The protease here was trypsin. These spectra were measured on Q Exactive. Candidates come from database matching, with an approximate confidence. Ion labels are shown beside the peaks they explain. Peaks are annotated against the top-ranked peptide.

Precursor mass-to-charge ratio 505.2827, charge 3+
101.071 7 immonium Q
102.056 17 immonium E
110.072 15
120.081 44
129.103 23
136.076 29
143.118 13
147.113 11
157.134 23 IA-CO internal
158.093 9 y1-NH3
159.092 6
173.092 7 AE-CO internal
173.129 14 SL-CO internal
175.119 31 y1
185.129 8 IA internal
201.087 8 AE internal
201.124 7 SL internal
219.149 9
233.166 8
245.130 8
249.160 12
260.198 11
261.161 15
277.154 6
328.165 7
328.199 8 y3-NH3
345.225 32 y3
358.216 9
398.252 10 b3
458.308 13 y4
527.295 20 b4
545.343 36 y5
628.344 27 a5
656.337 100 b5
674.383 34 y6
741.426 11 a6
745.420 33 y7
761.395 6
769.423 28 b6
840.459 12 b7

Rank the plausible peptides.
RQLEEIAESLGLR
How sure: 99%
Not ruled out: none found